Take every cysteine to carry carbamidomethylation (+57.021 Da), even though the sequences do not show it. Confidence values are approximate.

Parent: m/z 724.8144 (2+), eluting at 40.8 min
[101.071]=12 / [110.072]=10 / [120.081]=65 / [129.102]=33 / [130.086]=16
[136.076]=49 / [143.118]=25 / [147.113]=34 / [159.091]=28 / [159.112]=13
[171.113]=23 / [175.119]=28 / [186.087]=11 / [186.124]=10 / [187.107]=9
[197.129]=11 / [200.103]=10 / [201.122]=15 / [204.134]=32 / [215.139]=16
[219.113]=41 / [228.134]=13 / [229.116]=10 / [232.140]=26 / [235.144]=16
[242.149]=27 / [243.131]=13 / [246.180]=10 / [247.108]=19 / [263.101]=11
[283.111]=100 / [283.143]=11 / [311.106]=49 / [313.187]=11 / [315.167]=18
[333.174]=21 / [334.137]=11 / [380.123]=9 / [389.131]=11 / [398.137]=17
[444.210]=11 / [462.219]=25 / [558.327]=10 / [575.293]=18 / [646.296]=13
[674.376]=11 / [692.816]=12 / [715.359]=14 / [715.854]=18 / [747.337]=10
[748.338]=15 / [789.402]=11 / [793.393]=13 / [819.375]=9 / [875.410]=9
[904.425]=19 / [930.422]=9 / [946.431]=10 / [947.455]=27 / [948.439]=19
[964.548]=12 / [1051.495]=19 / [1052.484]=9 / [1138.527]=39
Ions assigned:
* 147.113 = y(1)+
* 204.134 = y(2)+
* 333.174 = y(3)+
* 462.219 = y(4)+
* 674.376 = y(6)+
* 789.402 = y(7)+
* 904.425 = y(8)+
* 1051.495 = y(9)+
* 1138.527 = y(10)+
* 311.106 = b(2)+
* 398.137 = b(3)+
* 129.102 = y(1)-H2O+
* 130.086 = y(1)-NH3+
* 186.124 = y(2)-H2O+
* 187.107 = y(2)-NH3+
* 315.167 = y(3)-H2O+
* 444.210 = y(4)-H2O+
* 247.108 = b(2)-CH4SO+
* 334.137 = b(3)-CH4SO+
* 380.123 = b(3)-H2O+
* 283.111 = a(2)+
* 692.816 = p-CH4SO++
* 263.101 = int(FD)
* 120.081 = imm. F
* 136.076 = imm. Y
Candidates:
#1 M[+15.9949]YSFDDVLEEGK | near certain
PTMs: oxidation on M1 | Molecular formula: C63H93N13O24S | Theoretical neutral mass: 1447.6177 Da | Error: -2.4 ppm | Bonds covered: 9 of 11 | Observed mass: 1447.614 Da

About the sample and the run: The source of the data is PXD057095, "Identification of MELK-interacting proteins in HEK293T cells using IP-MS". organism=Homo sapiens. The digestion used trypsin. Data were collected with HCD fragmentation on Q Exactive HF.